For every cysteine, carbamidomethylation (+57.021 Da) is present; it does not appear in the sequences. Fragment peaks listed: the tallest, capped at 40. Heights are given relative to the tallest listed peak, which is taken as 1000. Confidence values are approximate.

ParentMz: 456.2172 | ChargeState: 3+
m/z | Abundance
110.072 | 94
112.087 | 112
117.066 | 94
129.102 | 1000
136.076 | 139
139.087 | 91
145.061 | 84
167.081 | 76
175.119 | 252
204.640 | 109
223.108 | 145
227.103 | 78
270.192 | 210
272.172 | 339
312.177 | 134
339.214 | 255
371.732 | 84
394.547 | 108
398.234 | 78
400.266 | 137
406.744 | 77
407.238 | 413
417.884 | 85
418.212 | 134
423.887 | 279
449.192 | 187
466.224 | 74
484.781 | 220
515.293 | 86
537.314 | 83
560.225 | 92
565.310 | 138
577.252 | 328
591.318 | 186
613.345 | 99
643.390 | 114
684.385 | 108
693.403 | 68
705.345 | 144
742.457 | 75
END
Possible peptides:
* SGSS(ph)PEVKDKPR (75%)
* SGS(ph)SPEVKDKPR (20%)
The fragments leave the site open.
Protein: Serine/arginine repetitive matrix protein 2 (SRRM2, Q9UQ35) | Organism: Homo sapiens
Marked peaks (first sequence):
m/z 272.172: y2
m/z 175.119: y1
m/z 484.781: y8++
m/z 591.318: y11-H3PO4++
m/z 400.266: y3
m/z 643.390: y5
m/z 112.087: R-NH3 immonium
m/z 117.066: a2
m/z 515.293: y4
m/z 145.061: b2
m/z 371.732: y6++
m/z 742.457: y6

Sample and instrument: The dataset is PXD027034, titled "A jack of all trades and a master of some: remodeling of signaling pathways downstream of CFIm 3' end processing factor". The biological material was derived from Homo sapiens. Recorded for this sample: material: cultured cells (cell line). Mass spectrometer: Q Exactive HF.